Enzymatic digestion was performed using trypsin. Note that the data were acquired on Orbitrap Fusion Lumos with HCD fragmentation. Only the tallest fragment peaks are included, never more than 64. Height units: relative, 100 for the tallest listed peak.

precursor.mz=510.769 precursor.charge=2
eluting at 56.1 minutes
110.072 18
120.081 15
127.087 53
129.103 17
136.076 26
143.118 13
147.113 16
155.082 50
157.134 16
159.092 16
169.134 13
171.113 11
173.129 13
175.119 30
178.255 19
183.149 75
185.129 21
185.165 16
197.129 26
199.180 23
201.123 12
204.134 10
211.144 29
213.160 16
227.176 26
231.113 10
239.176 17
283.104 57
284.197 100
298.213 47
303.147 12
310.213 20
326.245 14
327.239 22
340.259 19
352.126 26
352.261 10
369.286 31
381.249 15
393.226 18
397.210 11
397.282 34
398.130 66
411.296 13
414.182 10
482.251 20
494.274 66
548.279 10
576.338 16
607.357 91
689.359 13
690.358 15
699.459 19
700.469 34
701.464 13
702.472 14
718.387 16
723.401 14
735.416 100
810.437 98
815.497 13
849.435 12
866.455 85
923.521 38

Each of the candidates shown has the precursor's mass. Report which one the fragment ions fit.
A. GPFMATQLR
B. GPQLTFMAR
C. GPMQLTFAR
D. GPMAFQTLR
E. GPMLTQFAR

C
Series b and y, matched ions: 4 for A, 4 for B, 8 for C, 5 for D and 6 for E.

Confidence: 0.99
Identified fragments: imm. F at 120.081; a2 at 127.087; b2 at 155.082; y1 at 175.119; y3 at 393.226; b4 at 414.182; y4 at 494.274; y5 at 607.357; y6-NH3 at 718.387; y6 at 735.416; y7-NH3 at 849.435; y7 at 866.455
Probable second peptide in the scan: PLSFSLQTK [z=2] - y1 at 147.113; b2 at 211.144; y5 at 576.338; y6 at 723.401; y7 at 810.437; y8 at 923.521